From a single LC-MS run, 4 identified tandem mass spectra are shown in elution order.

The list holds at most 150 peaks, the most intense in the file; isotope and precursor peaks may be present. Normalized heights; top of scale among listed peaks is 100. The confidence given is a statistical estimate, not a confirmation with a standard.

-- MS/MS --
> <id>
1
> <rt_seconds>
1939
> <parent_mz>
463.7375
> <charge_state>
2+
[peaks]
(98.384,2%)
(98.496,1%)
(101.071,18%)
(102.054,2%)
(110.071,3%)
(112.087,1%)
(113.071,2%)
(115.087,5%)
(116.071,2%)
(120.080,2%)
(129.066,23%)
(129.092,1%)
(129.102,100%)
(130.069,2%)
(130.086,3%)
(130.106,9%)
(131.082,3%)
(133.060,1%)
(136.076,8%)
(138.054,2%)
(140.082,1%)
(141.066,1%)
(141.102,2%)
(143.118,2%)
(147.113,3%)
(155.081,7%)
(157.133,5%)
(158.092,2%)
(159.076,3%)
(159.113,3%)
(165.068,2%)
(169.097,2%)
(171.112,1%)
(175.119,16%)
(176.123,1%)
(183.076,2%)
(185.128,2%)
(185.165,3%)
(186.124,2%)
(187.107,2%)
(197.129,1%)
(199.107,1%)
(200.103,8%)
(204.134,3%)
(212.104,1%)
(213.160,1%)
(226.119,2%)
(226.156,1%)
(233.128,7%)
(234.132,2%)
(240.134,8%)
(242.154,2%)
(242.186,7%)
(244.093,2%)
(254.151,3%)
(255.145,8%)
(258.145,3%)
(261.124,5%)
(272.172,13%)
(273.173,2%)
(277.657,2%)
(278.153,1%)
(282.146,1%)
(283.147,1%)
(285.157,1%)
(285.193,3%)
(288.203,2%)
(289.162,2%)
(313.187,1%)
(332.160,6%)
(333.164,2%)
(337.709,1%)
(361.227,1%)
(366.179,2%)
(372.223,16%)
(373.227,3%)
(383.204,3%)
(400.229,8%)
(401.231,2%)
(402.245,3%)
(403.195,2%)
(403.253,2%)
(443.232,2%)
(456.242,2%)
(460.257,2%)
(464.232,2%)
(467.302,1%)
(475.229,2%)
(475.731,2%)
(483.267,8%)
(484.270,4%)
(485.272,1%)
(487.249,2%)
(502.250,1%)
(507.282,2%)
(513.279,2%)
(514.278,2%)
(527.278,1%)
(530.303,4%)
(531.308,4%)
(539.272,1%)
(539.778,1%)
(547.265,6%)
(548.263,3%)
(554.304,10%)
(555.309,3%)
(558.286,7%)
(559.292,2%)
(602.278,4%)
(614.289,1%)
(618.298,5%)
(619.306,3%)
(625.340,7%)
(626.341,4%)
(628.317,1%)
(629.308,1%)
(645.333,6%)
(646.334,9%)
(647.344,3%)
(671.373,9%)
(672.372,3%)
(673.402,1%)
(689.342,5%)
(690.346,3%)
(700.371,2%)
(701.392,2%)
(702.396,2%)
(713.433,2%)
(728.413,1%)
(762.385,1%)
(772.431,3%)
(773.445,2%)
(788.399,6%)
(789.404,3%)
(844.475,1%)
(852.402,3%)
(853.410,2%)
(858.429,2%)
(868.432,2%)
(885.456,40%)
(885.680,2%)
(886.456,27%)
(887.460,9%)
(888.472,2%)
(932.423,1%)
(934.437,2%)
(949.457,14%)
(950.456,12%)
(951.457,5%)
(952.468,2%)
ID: (pyro)-QAVDQNIR - 0.90
Identified fragments: 175.119 is y1; 288.203 is y2; 402.245 is y3; 530.303 is y4; 645.333 is y5; 183.076 is b2; 282.146 is b3; 158.092 is y1-NH3; 513.279 is y4-NH3; 165.068 is b2-H2O; 155.081 is a2; 254.151 is a3; 101.071 is imm. Q; 112.087 is imm. R-NH3; 176.123 is y1 isotope
Probably mixed in: AGALKPYAAM(ox)QPR/3 at m/z 463.91, with 129.066 is b2; 200.103 is b3; 272.172 is y2; 313.187 is b4; 400.229 is y3; 547.265 is y4; 618.298 is y5; 689.342 is y6; 701.392 is b7; 772.431 is b8; 852.402 is y7; 949.457 is y8

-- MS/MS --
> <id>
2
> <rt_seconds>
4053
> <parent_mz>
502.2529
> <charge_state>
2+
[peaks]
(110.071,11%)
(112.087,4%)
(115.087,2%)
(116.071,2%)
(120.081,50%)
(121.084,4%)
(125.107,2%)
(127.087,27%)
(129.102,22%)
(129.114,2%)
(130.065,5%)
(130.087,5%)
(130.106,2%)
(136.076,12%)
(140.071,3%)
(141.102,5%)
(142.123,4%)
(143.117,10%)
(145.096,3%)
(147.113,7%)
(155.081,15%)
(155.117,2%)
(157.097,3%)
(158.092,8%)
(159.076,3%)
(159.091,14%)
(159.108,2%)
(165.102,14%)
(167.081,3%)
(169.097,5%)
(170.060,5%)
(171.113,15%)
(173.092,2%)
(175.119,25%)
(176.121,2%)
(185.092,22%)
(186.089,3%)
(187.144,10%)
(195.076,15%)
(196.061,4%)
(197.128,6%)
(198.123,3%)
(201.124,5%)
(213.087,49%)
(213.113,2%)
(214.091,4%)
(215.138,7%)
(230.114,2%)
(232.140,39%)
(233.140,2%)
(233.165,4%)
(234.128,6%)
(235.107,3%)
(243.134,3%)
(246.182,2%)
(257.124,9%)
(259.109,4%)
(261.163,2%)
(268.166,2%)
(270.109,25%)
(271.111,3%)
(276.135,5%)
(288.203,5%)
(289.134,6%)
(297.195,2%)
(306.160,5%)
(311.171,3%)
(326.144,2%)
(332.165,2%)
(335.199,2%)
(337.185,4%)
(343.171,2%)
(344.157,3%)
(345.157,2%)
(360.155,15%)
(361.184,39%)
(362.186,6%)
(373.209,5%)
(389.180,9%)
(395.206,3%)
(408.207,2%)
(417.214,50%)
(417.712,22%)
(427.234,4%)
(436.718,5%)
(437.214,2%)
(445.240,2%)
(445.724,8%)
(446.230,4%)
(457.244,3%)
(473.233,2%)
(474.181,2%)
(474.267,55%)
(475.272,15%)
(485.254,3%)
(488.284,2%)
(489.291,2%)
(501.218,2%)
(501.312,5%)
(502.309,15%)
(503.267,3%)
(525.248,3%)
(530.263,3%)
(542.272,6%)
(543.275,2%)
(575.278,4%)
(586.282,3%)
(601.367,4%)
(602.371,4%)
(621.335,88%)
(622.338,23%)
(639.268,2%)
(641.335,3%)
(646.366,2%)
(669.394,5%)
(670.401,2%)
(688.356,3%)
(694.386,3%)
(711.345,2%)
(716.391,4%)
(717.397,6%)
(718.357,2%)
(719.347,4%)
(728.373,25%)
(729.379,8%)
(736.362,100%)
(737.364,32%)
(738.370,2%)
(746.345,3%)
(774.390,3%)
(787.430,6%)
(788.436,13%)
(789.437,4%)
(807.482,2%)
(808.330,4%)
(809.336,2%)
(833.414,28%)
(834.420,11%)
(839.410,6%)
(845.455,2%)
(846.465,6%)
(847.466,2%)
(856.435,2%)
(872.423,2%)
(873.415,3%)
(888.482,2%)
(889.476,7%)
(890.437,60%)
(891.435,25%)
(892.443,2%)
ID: FQSVFGYR - 0.90
Identified fragments: 175.119 is y1; 395.206 is y3; 542.272 is y4; 641.335 is y5; 728.373 is y6; 856.435 is y7; 276.135 is b2; 158.092 is y1-NH3; 525.248 is y4-NH3; 711.345 is y6-NH3; 839.410 is y7-NH3; 259.109 is b2-NH3; 112.087 is imm. R-NH3; 120.081 is imm. F; 129.114 is imm. R; 136.076 is imm. Y; 121.084 is imm. F isotope; 176.121 is y1 isotope; 543.275 is y4 isotope; 729.379 is y6 isotope
Probably mixed in: LGPDFIEGR/2 at m/z 502.26, with 171.113 is b2; 232.140 is y2; 268.166 is b3; 361.184 is y3; 474.267 is y4; 530.263 is b5; 621.335 is y5; 736.362 is y6; 833.414 is y7; 890.437 is y8

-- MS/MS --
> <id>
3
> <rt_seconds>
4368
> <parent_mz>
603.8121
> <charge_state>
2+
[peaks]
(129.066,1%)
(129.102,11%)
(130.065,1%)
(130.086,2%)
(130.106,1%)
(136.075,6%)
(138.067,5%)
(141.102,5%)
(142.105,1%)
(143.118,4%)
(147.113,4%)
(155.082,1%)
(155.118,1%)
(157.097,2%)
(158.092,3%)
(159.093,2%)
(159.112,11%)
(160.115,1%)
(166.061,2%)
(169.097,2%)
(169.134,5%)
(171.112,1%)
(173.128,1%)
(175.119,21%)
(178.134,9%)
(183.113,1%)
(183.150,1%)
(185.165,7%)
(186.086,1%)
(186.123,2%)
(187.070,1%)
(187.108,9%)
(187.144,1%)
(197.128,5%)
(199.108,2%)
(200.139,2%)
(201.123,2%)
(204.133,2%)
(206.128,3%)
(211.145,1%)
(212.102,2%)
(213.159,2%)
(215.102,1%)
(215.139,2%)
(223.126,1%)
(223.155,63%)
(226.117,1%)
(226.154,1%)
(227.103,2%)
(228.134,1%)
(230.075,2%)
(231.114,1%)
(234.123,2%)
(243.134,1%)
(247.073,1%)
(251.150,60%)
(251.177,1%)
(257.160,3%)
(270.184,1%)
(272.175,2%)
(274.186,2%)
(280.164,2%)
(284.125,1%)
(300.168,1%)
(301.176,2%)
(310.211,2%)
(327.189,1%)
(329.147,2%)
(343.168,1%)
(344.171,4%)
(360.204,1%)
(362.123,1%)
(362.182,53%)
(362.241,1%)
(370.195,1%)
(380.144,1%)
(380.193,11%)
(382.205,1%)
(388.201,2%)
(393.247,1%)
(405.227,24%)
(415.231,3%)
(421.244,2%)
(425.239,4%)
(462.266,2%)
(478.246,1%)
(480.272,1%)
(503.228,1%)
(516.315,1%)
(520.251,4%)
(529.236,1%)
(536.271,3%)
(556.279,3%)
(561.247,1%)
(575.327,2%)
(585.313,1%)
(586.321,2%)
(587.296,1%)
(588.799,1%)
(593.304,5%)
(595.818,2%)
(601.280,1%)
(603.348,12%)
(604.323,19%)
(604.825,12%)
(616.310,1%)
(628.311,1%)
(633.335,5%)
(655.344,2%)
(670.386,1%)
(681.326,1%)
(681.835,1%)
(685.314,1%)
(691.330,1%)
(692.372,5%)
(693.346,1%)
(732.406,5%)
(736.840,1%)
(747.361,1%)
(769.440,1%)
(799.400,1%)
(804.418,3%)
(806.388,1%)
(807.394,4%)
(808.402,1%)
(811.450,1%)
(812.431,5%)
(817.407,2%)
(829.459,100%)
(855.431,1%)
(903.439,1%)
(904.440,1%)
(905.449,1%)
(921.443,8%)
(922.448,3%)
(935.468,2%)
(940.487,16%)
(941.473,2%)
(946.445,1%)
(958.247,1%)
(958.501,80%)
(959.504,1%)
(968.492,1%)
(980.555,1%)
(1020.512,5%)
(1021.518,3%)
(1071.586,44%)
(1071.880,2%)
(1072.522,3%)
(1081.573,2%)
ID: SVVNDVMTSVR - 0.90
Identified fragments: 175.119 is y1; 274.186 is y2; 462.266 is y4; 593.304 is y5; 692.372 is y6; 807.394 is y7; 921.443 is y8; 1020.512 is y9; 187.108 is b2; 158.092 is y1-NH3; 257.160 is y2-NH3; 903.439 is y8-H2O; 169.097 is b2-H2O; 382.205 is b4-H2O; 159.112 is a2; 160.115 is a2 isotope; 808.402 is y7 isotope; 904.440 is y8-H2O isotope; 905.449 is y8-H2O 2nd isotope; 922.448 is y8 isotope; 1021.518 is y9 isotope

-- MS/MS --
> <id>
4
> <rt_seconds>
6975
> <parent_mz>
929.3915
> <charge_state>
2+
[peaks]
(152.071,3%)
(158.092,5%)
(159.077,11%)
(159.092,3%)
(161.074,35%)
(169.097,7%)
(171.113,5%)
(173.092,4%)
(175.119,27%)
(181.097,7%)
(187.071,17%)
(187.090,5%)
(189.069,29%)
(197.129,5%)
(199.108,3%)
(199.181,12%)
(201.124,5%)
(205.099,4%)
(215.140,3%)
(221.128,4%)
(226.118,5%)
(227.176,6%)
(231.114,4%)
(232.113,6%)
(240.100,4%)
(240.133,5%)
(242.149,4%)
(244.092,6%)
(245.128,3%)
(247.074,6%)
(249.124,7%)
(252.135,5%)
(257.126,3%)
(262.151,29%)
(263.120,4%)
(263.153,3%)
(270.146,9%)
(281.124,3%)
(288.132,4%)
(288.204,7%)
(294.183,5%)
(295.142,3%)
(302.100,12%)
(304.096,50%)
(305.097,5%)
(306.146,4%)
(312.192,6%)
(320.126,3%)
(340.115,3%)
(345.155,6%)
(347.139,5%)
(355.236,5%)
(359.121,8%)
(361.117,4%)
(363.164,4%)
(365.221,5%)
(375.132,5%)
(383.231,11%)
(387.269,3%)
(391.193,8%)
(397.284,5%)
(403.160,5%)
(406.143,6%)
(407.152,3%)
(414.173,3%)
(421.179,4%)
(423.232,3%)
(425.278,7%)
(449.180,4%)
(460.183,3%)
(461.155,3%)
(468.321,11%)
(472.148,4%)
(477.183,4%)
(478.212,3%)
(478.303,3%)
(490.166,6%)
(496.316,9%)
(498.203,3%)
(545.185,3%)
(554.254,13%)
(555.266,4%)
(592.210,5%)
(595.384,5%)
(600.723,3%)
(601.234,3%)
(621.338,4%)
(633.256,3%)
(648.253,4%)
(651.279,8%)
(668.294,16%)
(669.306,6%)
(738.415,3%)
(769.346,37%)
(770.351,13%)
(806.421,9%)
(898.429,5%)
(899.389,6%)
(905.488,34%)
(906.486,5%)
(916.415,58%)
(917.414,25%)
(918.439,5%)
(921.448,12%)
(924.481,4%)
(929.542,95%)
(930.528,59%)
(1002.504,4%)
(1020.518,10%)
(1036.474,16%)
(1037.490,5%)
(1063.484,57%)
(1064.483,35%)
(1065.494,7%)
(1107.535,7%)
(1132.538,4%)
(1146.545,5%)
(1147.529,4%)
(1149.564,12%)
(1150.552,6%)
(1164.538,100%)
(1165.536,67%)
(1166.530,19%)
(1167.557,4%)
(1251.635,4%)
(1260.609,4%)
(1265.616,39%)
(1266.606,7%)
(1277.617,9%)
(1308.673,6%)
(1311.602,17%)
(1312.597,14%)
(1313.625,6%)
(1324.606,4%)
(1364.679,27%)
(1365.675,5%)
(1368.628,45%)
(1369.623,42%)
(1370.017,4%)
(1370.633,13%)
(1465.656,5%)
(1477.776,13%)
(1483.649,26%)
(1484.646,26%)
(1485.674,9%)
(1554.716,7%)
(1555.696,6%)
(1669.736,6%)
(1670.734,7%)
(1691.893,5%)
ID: GMDADGFTFFTNYESR - 0.99
Identified fragments: 175.119 is y1; 262.151 is y2; 391.193 is y3; 554.254 is y4; 668.294 is y5; 769.346 is y6; 916.415 is y7; 1063.484 is y8; 1164.538 is y9; 1311.602 is y10; 1368.628 is y11; 1483.649 is y12; 189.069 is b2; 304.096 is b3; 375.132 is b4; 490.166 is b5; 158.092 is y1-NH3; 245.128 is y2-NH3; 651.279 is y5-NH3; 899.389 is y7-NH3; 472.148 is b5-H2O; 161.074 is a2; 347.139 is a4; 159.077 is internal DA-CO; 187.071 is internal DA; 205.099 is internal GF; 221.128 is internal FT-CO; 231.114 is internal FT-H2O; 244.092 is internal ADG; 247.074 is internal MD; 249.124 is internal FT; 288.132 is internal GFT-H2O; 295.142 is internal FF; 302.100 is internal DAD; 306.146 is internal GFT; 320.126 is internal DGF; 345.155 is internal FTN-H2O; 359.121 is internal DADG; 363.164 is internal FTN; 263.153 is y2 isotope; 305.097 is b3 isotope; 770.351 is y6 isotope; 917.414 is y7 isotope; 1064.483 is y8 isotope; 1065.494 is y8 2nd isotope; 1165.536 is y9 isotope; 1166.530 is y9 2nd isotope; 1312.597 is y10 isotope; 1369.623 is y11 isotope; 1370.633 is y11 2nd isotope; 1484.646 is y12 isotope
Probably mixed in: APTLLVTGSNGQVGFELR/2 at m/z 930.01, with 169.097 is b2; 270.146 is b3; 288.204 is y2; 383.231 is b4; 496.316 is b5; 595.384 is b6; 621.338 is y5; 905.488 is y8

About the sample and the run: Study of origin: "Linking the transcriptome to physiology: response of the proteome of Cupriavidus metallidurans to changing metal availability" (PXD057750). The sample analysed here came from Cupriavidus metallidurans CH34. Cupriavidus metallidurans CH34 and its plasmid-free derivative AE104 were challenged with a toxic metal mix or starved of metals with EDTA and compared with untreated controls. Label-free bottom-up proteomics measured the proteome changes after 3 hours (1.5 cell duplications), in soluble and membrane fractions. Recorded for this sample: medium: Tris-buffered mineral salt medium with sodium gluconate. The digestion used trypsin. Spectra were acquired by HCD fragmentation; the instrument was Orbitrap Exploris 480.